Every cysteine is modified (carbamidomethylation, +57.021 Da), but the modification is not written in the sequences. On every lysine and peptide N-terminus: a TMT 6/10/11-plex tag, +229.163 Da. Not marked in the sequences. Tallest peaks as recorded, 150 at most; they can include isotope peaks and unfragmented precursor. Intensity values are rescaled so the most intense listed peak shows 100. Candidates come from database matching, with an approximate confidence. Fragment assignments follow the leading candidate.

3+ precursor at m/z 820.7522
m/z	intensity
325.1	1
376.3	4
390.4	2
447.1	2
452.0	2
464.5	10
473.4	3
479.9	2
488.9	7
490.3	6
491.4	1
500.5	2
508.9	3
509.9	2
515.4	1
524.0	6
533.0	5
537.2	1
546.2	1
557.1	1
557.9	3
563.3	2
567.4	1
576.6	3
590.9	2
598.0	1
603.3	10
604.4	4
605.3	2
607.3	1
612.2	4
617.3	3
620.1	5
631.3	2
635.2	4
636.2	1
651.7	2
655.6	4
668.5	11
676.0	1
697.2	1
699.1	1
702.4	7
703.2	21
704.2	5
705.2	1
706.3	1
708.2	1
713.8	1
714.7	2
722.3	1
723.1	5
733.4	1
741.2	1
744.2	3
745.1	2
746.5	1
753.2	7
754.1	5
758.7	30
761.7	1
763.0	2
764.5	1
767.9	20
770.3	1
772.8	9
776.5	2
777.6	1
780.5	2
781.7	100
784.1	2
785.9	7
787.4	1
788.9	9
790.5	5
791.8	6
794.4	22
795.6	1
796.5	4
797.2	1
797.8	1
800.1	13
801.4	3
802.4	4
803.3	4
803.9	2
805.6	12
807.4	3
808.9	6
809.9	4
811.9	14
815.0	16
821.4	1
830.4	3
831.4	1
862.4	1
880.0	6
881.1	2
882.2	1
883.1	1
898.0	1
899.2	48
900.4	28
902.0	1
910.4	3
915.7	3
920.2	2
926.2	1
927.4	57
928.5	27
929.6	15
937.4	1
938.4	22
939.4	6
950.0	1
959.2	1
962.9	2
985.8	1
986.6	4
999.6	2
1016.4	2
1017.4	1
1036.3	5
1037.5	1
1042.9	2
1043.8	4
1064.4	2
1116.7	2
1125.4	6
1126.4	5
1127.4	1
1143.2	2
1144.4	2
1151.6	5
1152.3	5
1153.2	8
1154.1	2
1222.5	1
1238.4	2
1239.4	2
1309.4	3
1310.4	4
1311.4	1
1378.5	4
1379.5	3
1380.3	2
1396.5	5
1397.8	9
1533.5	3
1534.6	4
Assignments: 781.7: y12 2+, 927.4: y6, 899.2: b5, 758.7: b11-H2O 2+ or b11-NH3 2+, 900.4: b5 M+1, 928.5: y6 M+1, 668.5: y10 2+, 603.3: y3, 464.5: y6 2+, 772.8: y12-NH3 2+ or y12-H2O 2+, 702.4: y4, 490.3: y2, 1125.4: b7, 1151.6: y8, 1126.4: b7 M+1, 1396.5: b10, 376.3: y1, 1378.5: b10-H2O, 604.4: y3 M+1, 1309.4: b9, 1379.5: b10-H2O M+1, 830.4: y5, 1533.5: b11, 1238.4: b8, 1064.4: y7, 1239.4: b8 M+1, 831.4: y5 M+1, 491.4: y2 M+1
Likeliest peptide: CFCSDPELASHPQVLNK
Est. probability: 0.99
Mods: only the fixed ones; Chemical formula: C101[13C]8H172N26[15N]2O32S2; Explained intensity: 47%; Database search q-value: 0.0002; Protein match: Neurochondrin (Ncdn, Q9Z0E0); Organism: Mus musculus; Observed mass: 2459.235 Da; Specificity: one end was not made by the enzyme

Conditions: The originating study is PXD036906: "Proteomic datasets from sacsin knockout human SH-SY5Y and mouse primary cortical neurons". Taxon: Mus musculus. Digestion protease: trypsin. For these spectra the fragmentation method was CID. Fragments were measured at unit resolution, so match them within 0.5 m/z.